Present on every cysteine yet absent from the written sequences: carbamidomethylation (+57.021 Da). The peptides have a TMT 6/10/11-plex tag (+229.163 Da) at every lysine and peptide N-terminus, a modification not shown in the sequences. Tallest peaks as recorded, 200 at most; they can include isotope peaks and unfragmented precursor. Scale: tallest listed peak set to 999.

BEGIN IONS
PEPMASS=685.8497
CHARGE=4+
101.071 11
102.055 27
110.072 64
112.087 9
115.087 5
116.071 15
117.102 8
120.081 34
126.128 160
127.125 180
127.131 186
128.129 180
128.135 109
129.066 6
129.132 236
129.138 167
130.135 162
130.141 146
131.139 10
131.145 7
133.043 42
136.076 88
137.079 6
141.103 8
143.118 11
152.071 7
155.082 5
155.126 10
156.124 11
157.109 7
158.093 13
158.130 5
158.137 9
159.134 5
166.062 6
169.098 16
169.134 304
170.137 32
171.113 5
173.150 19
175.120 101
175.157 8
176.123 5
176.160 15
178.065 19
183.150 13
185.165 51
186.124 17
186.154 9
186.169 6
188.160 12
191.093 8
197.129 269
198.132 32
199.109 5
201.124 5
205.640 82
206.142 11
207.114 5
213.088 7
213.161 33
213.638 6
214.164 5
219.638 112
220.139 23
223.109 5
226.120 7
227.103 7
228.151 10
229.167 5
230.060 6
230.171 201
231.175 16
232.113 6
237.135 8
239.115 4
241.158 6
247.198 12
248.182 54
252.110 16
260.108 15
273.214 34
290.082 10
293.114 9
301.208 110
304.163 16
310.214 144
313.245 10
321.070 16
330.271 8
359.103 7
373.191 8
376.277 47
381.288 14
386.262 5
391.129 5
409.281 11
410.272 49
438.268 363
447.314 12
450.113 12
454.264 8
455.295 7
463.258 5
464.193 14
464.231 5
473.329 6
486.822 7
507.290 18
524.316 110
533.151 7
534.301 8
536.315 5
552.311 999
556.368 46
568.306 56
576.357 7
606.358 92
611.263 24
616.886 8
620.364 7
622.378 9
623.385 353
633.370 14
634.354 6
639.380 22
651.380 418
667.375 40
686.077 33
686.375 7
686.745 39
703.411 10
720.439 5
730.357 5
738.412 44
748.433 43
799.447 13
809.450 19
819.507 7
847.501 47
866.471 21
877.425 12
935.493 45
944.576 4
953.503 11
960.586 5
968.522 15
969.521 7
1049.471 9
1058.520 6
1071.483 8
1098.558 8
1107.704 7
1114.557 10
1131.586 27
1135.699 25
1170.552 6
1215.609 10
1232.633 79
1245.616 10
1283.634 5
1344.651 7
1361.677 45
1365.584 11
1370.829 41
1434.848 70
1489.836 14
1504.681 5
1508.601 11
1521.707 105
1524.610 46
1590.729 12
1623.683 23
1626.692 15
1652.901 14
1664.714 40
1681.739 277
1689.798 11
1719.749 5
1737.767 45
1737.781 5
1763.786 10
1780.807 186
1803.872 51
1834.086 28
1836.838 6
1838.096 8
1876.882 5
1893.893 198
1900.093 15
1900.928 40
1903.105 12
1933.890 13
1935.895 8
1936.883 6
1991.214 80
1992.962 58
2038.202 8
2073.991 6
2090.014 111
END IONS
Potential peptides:
- AHNVPVLVCCETYKFCER | 99%
PTMs: only the fixed ones
Mass error: -0.1 ppm
Intensity explained: 79%
Protein: Translation initiation factor eIF2B subunit delta (EIF2B4, Q9UI10)
Protein positions: 429-446
What each peak is: 175.120 y1, 304.163 y2, 464.193 y3, 611.263 y4, 968.522 y5, 1131.586 y6, 1232.633 y7, 1361.677 y8, 1521.707 y9, 1681.739 y10, 1780.807 y11, 1893.893 y12, 1992.962 y13, 2090.014 y14, 301.208 b1, 438.268 b2, 219.638 b2^2, 552.311 b3, 651.380 b4, 748.433 b5, 847.501 b6, 960.586 b7, 1283.634 b17^2, 157.109 y1-18, 158.093 y1-17, 1114.557 y6-17, 1215.609 y7-17, 1344.651 y8-17, 1504.681 y9-17, 1664.714 y10-17, 1763.786 y11-17, 534.301 b3-18, 633.370 b4-18, 634.354 b4-17, 273.214 a1, 410.272 a2, 524.316 a3, 623.385 a4, 720.439 a5, 819.507 a6, 169.134 int. VP-28, 185.165 int. VL-28, 197.129 int. VP, 213.161 int. VL, 232.113 int. VC-28, 252.110 int. HN, 260.108 int. VC, 290.082 int. CE, 310.214 int. PVL, 321.070 int. CC, 373.191 int. LVC, 391.129 int. CET, 409.281 int. VPVL, 450.113 int. CCE, 622.378 int. TYK, 102.055 Imm-E, 110.072 Imm-H, 112.087 Imm-R-17, 120.081 Imm-F, 133.043 Imm-C(cam), 136.076 Imm-Y, 230.171 intact tag, 126.128 reporter ion, 127.125 reporter ion, 127.131 reporter ion, 128.129 reporter ion, 128.135 reporter ion, 129.132 reporter ion, 129.138 reporter ion, 130.135 reporter ion, 130.141 reporter ion, 131.139 reporter ion, 131.145 reporter ion, 137.079 Imm-Y 13C, 170.137 int. VP-28 13C, 176.123 y1 13C, 186.169 int. VL-28 13C, 198.132 int. VP 13C, 214.164 int. VL 13C, 220.139 b2^2 13C, 231.175 intact tag 13C, 969.521 y5 13C

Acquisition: Sample: Homo sapiens. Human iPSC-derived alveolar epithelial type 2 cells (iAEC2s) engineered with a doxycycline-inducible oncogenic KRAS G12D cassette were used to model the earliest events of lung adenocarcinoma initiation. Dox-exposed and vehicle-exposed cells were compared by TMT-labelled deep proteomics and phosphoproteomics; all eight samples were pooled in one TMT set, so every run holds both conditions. The sample: strain: iPSC line with NKX2-1 GFP and SFTPC tdTomato reporters; material: iPSC-derived alveolar epithelial type 2 cells; genotype: doxycycline-inducible KRAS G12D in AAVS1; extract: whole proteome; tmt mix: doxycycline vs vehicle. Protease for the digest: trypsin. Spectra were acquired on Q Exactive HF-X. Multiply charged fragments may be listed at their singly charged m/z, since the data were charge-deconvoluted.